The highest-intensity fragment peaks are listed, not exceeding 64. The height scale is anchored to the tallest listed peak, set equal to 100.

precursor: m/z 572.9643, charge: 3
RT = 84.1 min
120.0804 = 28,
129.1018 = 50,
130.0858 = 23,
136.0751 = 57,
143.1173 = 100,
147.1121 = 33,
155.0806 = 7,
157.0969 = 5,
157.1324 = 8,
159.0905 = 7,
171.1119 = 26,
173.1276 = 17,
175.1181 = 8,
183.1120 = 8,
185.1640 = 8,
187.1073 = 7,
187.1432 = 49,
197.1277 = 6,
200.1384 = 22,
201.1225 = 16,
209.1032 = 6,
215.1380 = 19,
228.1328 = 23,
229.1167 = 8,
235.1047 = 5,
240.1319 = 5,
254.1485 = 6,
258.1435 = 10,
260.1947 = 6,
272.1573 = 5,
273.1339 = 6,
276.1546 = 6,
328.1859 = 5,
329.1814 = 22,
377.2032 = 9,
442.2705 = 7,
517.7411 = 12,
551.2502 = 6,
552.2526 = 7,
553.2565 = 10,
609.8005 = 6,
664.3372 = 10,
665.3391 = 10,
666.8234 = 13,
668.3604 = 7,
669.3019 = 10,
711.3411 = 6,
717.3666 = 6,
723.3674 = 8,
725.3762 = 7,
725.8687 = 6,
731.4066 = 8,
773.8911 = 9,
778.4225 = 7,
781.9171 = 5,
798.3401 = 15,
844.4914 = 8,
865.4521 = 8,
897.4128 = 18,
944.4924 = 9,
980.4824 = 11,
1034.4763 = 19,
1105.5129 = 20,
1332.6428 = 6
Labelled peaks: 147.1121 is y1, 276.1546 is y2, 377.2032 is y3, 669.3019 is y5, 798.3401 is y6, 897.4128 is y7, 1034.4763 is y8, 517.7411 is y8++, 1105.5129 is y9, 553.2565 is y9++, 609.8005 is y10++, 1332.6428 is y11, 666.8234 is y11++, 723.3674 is y12++, 773.8911 is y13++, 171.1119 is b2, 272.1573 is b3, 129.1018 is y1-H2O, 130.0858 is y1-NH3, 258.1435 is y2-H2O, 254.1485 is b3-H2O, 143.1173 is a2, 187.1432 is internal-IT-CO, 197.1277 is internal-IT-H2O, 200.1384 is internal-IN-CO, 201.1225 is internal-VE-CO, 209.1032 is internal-AH, 215.1380 is internal-IT, 228.1328 is internal-IN, 229.1167 is internal-VE, 329.1814 is internal-TIN, 136.0751 is Imm-Y
Match: GITINIAHVEYETEK
Certainty: 0.99
Molecular formula: C76H121N19O26
Calculated monoisotopic mass: 1715.8730 Da
Observed mass: 1715.871 Da
Residues whose order the peaks leave open: G1-I2, Y11-E12

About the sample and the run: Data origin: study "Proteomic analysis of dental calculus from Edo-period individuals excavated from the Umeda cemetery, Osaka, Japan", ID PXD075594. Proteins were proteolysed with trypsin. The measurements used Q Exactive Plus as the mass spectrometer and HCD for fragmentation.